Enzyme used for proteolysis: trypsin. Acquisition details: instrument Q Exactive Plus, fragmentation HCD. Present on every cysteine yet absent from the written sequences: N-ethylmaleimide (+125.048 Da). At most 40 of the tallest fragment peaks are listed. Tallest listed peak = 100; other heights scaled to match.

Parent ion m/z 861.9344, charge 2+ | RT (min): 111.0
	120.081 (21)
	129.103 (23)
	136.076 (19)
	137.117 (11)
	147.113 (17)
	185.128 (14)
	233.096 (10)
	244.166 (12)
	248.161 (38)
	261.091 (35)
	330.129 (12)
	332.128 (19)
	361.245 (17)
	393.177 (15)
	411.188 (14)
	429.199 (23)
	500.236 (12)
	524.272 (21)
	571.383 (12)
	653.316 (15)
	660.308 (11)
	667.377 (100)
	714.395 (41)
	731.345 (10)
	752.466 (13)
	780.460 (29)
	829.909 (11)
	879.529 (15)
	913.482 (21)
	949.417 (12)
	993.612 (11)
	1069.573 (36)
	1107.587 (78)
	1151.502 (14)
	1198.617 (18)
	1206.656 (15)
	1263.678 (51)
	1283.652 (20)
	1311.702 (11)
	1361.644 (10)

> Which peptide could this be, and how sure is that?
MEAQGVCVIPNASIR[Label:13C(6)15N(4)] (99%)

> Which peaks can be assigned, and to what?
mz,ion
667.377,y6
1107.587,y9
1263.678,y11
261.091,b2
780.460,y7
332.128,b3
1206.656,y10
879.529,y8
185.128,y1
233.096,a2

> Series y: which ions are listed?
y1, y6, y7, y8, y9, y10 and y11.

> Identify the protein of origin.
Putative apoptosis-inducing factor 1, mitochondrial (AIF, Q9VQ79), residues 482 to 496; the same sequence is also encoded elsewhere (other genes: 1).

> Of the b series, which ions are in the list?
b2 and b3.

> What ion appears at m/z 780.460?
m/z 780.460 is due to y7, that is, the last 7 residues (IPNASIR), charge 1+.